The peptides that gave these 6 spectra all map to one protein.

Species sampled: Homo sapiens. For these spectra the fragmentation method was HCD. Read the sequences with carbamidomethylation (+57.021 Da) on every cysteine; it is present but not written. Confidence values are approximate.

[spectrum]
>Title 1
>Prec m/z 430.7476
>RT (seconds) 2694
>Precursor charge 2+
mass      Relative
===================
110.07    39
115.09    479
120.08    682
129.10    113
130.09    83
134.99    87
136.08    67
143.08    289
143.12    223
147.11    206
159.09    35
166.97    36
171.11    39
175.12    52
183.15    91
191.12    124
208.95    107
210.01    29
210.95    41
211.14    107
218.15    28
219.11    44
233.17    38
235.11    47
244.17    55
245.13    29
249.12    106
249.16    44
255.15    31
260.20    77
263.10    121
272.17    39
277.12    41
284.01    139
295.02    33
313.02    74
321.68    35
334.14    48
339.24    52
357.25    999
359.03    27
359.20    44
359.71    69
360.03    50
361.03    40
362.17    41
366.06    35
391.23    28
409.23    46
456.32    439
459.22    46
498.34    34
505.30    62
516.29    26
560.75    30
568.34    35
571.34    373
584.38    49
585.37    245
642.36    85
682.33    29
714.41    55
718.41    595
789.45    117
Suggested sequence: AAFDVPLK (confidence 0.99)
Fragment annotation:
* 147.11 = y1
* 260.20 = y2
* 357.25 = y3
* 456.32 = y4
* 571.34 = y5
* 718.41 = y6
* 359.71 = y6(2+)
* 789.45 = y7
* 143.08 = b2
* 129.10 = y1-18
* 130.09 = y1-17
* 339.24 = y3-18
* 115.09 = a2
* 183.15 = int. PL-28
* 191.12 = int. AF-28
* 211.14 = int. PL
* 219.11 = int. AF
* 235.11 = int. FD-28
* 263.10 = int. FD
* 334.14 = int. AFD
* 362.17 = int. FDV
* 459.22 = int. FDVP
* 120.08 = imm(F)

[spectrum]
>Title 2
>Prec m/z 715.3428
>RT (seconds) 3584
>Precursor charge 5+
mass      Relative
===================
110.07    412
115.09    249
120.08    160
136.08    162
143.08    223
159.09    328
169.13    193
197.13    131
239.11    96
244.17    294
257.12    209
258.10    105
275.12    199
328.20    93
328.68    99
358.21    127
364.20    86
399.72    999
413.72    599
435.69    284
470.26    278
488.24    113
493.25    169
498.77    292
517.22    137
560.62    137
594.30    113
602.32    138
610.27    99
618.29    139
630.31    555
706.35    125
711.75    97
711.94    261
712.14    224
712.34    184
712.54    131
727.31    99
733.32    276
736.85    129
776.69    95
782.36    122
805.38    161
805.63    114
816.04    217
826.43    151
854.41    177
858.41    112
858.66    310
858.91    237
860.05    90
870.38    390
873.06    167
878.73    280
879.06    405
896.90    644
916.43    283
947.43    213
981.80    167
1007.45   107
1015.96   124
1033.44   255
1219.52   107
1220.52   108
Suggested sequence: AANVHHPVLGMTGSGIHTPLESFWYHDMENPK (confidence 0.99)
Fragment annotation:
* 244.17 = y2
* 358.21 = y3
* 618.29 = y5
* 733.32 = y6
* 870.38 = y7
* 435.69 = y7(2+)
* 1033.44 = y8
* 517.22 = y8(2+)
* 1219.52 = y9
* 610.27 = y9(2+)
* 896.90 = y14(2+)
* 947.43 = y15(2+)
* 1015.96 = y16(2+)
* 782.36 = y20(3+)
* 816.04 = y21(3+)
* 878.73 = y23(3+)
* 916.43 = y24(3+)
* 981.80 = y26(3+)
* 143.08 = b2
* 257.12 = b3
* 493.25 = b5
* 630.31 = b6
* 826.43 = b8
* 413.72 = b8(2+)
* 470.26 = b9(2+)
* 498.77 = b10(2+)
* 560.62 = b17(3+)
* 594.30 = b18(3+)
* 239.11 = b3-18
* 706.35 = b15-18(2+)
* 115.09 = a2
* 602.32 = a6
* 711.75 = precursor-18(5+)
* 711.94 = precursor-17(5+)
* 169.13 = int. PV-28
* 197.13 = int. PV
* 275.12 = int. HH
* 488.24 = int. NVHH
* 110.07 = imm(H)
* 120.08 = imm(F)
* 136.08 = imm(Y)
* 159.09 = imm(W)
* 712.14 = precursor-17(5+) M+1
* 712.34 = precursor-17(5+) M+2
* 712.54 = precursor-17(5+) M+3
* 1220.52 = y9 M+1

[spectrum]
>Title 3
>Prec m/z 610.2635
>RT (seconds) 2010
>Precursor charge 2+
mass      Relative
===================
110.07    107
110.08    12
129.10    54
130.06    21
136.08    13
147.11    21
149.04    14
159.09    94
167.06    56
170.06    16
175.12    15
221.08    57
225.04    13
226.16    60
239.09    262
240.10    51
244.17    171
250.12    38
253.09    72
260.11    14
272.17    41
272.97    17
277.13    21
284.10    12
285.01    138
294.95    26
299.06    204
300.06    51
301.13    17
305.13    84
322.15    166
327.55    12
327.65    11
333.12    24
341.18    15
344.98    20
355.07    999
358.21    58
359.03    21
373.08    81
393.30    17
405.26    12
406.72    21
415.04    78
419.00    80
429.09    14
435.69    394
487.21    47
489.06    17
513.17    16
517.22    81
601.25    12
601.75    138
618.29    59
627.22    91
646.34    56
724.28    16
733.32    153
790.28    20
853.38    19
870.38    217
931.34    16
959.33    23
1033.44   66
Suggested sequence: WYHDMENPK (confidence 0.99)
Fragment annotation:
* 147.11 = y1
* 244.17 = y2
* 358.21 = y3
* 618.29 = y5
* 733.32 = y6
* 870.38 = y7
* 435.69 = y7(2+)
* 1033.44 = y8
* 517.22 = y8(2+)
* 487.21 = b3
* 129.10 = y1-18
* 226.16 = y2-18
* 341.18 = y3-17
* 959.33 = b7-17
* 322.15 = a2
* 601.75 = precursor-17(2+)
* 513.17 = int. HDME
* 110.07 = imm(H)
* 136.08 = imm(Y)
* 159.09 = imm(W)

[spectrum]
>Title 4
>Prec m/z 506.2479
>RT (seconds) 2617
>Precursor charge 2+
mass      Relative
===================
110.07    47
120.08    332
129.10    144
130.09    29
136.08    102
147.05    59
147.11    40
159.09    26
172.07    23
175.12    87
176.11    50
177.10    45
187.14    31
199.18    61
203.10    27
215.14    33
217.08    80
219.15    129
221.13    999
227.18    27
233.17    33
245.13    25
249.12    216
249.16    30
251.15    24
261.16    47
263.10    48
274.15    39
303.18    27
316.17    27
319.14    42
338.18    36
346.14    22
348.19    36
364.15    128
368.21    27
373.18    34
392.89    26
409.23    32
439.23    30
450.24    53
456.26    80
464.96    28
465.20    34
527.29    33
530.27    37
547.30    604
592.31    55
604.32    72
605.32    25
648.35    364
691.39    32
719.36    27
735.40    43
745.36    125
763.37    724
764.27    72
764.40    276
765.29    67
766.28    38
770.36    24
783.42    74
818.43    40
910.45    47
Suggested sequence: TFDTPFAGR (confidence 0.99)
Fragment annotation:
* 175.12 = y1
* 303.18 = y3
* 450.24 = y4
* 547.30 = y5
* 274.15 = y5(2+)
* 648.35 = y6
* 763.37 = y7
* 910.45 = y8
* 249.12 = b2
* 364.15 = b3
* 465.20 = b4
* 530.27 = y5-17
* 745.36 = y7-18
* 373.18 = y7-18(2+)
* 346.14 = b3-18
* 221.13 = a2
* 217.08 = int. DT
* 245.13 = int. PF
* 263.10 = int. FD
* 316.17 = int. PFA
* 120.08 = imm(F)

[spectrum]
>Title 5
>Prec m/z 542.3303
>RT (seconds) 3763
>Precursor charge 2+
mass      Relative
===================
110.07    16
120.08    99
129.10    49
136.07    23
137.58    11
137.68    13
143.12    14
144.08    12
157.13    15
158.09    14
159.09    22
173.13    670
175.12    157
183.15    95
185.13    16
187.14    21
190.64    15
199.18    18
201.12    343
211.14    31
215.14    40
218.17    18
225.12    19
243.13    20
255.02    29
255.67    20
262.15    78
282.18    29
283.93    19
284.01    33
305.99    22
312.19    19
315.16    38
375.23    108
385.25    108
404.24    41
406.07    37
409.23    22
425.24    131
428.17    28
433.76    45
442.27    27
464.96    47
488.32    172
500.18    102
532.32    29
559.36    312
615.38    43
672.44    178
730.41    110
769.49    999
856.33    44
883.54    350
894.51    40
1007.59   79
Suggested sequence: SLNPLALISR (confidence 0.99)
Fragment annotation:
* 175.12 = y1
* 262.15 = y2
* 375.23 = y3
* 488.32 = y4
* 559.36 = y5
* 672.44 = y6
* 769.49 = y7
* 385.25 = y7(2+)
* 883.54 = y8
* 442.27 = y8(2+)
* 201.12 = b2
* 315.16 = b3
* 158.09 = y1-17
* 433.76 = y8-17(2+)
* 173.13 = a2
* 157.13 = int. LA-28
* 183.15 = int. PL-28
* 185.13 = int. LA
* 211.14 = int. PL
* 282.18 = int. PLA

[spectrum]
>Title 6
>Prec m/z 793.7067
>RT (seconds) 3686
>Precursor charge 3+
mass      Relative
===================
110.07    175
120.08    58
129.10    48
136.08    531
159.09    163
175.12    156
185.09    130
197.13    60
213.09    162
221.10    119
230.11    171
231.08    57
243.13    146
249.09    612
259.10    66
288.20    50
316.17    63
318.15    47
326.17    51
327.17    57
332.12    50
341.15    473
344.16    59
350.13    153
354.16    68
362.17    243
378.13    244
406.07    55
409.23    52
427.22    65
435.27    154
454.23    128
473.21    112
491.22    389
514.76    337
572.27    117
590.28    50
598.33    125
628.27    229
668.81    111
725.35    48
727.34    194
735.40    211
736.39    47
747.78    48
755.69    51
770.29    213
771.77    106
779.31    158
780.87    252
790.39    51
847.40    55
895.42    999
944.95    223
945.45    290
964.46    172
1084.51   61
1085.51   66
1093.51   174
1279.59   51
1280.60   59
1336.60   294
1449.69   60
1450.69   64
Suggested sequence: M(ox)TLEVPDQLGWENDHYFLR (confidence 0.99)
Fragment annotation:
* 175.12 = y1
* 288.20 = y2
* 435.27 = y3
* 598.33 = y4
* 735.40 = y5
* 964.46 = y7
* 1093.51 = y8
* 1279.59 = y9
* 1336.60 = y10
* 668.81 = y10(2+)
* 1449.69 = y11
* 725.35 = y11(2+)
* 895.42 = y14(2+)
* 944.95 = y15(2+)
* 249.09 = b2
* 362.17 = b3
* 491.22 = b4
* 590.28 = b5
* 780.87 = y12-17(2+)
* 185.09 = b2-64
* 231.08 = b2-18
* 344.16 = b3-18
* 427.22 = b4-64
* 473.21 = b4-18
* 572.27 = b5-18
* 221.10 = a2
* 197.13 = int. VP
* 213.09 = int. PD
* 243.13 = int. LE
* 326.17 = int. EVP
* 341.15 = int. PDQ
* 454.23 = int. PDQL
* 110.07 = imm(H)
* 120.08 = imm(F)
* 136.08 = imm(Y)
* 159.09 = imm(W)
* 945.45 = y15(2+) M+1
* 1450.69 = y11 M+1

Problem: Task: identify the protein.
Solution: Biotinidase (BTD, P43251).

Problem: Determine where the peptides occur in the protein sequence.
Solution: SLNPLALISR (70-79), AAFDVPLK (219-226), TFDTPFAGR (231-239), AANVHHPVLGMTGSGIHTPLESFWYHDMENPK (298-329), WYHDMENPK (321-329), MTLEVPDQLGWENDHYFLR (504-522).

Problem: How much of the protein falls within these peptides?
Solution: The coverage comes to 78 of 543 residues, or 14%.